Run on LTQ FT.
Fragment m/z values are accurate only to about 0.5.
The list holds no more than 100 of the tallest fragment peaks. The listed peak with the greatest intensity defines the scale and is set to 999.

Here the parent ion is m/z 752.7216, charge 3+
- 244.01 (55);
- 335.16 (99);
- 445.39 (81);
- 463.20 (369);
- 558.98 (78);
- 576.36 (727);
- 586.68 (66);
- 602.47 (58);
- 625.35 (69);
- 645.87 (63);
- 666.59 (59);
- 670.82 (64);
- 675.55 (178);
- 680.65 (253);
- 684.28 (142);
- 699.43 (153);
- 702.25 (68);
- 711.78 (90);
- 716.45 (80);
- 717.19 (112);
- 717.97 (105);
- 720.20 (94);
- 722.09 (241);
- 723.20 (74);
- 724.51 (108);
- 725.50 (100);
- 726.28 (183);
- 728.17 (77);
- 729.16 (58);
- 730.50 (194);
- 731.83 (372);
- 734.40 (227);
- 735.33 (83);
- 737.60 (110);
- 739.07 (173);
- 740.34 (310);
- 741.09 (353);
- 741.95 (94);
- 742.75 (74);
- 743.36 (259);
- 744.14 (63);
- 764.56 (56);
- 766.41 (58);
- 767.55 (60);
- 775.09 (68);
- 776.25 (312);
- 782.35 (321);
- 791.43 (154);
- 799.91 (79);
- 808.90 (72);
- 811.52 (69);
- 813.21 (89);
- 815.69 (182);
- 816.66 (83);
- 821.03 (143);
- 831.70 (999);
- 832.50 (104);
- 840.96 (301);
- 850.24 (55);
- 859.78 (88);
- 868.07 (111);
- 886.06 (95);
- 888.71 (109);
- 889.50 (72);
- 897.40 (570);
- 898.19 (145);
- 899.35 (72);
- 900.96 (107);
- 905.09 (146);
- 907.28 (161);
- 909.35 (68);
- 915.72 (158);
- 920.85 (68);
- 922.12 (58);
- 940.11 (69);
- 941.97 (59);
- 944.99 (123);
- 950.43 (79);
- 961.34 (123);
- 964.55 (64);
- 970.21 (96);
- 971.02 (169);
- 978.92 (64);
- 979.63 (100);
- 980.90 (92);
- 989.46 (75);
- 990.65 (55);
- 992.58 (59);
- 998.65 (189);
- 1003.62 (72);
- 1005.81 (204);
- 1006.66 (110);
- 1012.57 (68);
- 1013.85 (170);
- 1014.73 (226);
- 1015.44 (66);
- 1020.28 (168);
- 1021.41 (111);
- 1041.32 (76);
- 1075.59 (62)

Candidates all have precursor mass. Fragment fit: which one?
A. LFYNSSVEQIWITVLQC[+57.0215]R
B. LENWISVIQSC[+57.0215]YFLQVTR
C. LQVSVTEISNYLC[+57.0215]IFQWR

Answer: A

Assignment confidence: 0.99
Peaks accounted for: 335.16 -> y2 | 463.20 -> y3 | 576.36 -> y4 | 776.25 -> y6 | 1075.59 -> y8 | 998.65 -> y16++ | 625.35 -> b5 | 811.52 -> b7 | 741.09 -> b12++ | 791.43 -> b13++ | 840.96 -> b14++ | 897.40 -> b15++ | 731.83 -> b12-H2O++ | 782.35 -> b13-H2O++ | 888.71 -> b15-H2O++ | 675.55 -> y5 or b11-H2O++ | 684.28 -> b11++ or a6